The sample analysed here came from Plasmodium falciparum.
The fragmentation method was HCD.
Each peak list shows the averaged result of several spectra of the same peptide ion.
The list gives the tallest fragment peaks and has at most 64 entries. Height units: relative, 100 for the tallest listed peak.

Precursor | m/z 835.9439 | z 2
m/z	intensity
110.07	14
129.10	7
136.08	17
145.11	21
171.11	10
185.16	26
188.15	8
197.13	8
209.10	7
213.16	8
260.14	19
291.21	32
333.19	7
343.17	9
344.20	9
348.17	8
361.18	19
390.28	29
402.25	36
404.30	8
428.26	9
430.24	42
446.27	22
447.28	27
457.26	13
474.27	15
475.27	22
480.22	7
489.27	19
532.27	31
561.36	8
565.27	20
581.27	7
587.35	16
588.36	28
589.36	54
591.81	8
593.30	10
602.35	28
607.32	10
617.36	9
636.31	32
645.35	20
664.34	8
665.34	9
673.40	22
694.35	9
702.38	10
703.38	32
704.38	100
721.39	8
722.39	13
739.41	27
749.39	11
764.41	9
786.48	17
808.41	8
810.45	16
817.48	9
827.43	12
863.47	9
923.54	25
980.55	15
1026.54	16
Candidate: [iTRAQ4plex]-QAMGIYVTNFNIR
How sure: 99%
Monoisotopic mass: 1669.8732 Da; Cleavages seen: 6 of 12; Stretches of unproven order: Q1-A2, M3-G4, T8-F10, N11-R13
Explained peaks:
110.07	14	unknown
129.10	7	unknown
136.08	17	Y immonium
145.11	21	whole tag
171.11	10	unknown
185.16	26	unknown
188.15	8	unknown
197.13	8	unknown
209.10	7	unknown
213.16	8	unknown
260.14	19	unknown
291.21	32	unknown
333.19	7	unknown
343.17	9	unknown
344.20	9	b2
348.17	8	unknown
361.18	19	unknown
390.28	29	unknown
402.25	36	y3
404.30	8	unknown
428.26	9	unknown
430.24	42	unknown
446.27	22	unknown
447.28	27	unknown
457.26	13	unknown
474.27	15	unknown
475.27	22	unknown
480.22	7	unknown
489.27	19	unknown
532.27	31	b4
561.36	8	unknown
565.27	20	unknown
581.27	7	unknown
587.35	16	unknown
588.36	28	unknown
589.36	54	unknown
591.81	8	unknown
593.30	10	unknown
602.35	28	unknown
607.32	10	unknown
617.36	9	a5
636.31	32	unknown
645.35	20	b5
664.34	8	y11++
665.34	9	unknown
673.40	22	unknown
694.35	9	unknown
702.38	10	unknown
703.38	32	unknown
704.38	100	unknown
721.39	8	unknown
722.39	13	unknown
739.41	27	unknown
749.39	11	unknown
764.41	9	y6
786.48	17	unknown
808.41	8	b6
810.45	16	unknown
817.48	9	unknown
827.43	12	prec-NH3++
863.47	9	y7
923.54	25	unknown
980.55	15	unknown
1026.54	16	y8